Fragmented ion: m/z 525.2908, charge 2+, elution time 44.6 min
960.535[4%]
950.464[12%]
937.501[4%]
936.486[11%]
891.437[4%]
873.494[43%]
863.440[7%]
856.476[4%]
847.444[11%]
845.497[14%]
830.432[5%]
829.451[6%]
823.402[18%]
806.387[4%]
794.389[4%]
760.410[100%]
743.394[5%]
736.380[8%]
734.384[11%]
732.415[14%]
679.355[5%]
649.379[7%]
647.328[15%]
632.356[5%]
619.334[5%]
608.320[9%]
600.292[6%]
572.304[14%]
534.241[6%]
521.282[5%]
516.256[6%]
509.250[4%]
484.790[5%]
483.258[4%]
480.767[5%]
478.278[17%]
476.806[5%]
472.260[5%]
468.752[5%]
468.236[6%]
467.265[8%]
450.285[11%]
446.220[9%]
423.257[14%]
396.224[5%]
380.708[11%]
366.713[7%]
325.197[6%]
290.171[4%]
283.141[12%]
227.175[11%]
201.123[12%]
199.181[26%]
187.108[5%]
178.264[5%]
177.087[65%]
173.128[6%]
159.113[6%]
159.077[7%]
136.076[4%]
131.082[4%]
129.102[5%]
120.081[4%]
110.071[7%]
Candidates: {"ILNHPGQISA": "near certain, 99%"}
Mass error: +0.5 ppm
Bond coverage: 7 of 9
Peak identities: H immonium at 110.071, y2-H2O at 159.077, IS-CO internal at 173.128, y2 at 177.087, a2 at 199.181, IS internal at 201.123, b2 at 227.175, PGQ internal at 283.141, y3 at 290.171, b7++ at 380.708, PGQI internal at 396.224, a4 at 450.285, y9++ at 468.752, b4 at 478.278, b9++ at 480.767, PGQIS internal at 483.258, y6 at 572.304, b6 at 632.356, a7 at 732.415, b7 at 760.410, y8-NH3 at 806.387, y8 at 823.402, a8 at 845.497, b8-NH3 at 856.476, b8 at 873.494, y9 at 936.486, b9 at 960.535

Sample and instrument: The specimen is from Homo sapiens. Recorded for this sample: clinical group: acute myeloid leukemia; extract: HLA-bound peptides (immunoprecipitation). A protease was not used on the sample before the peptides were measured. Fragmentation: HCD.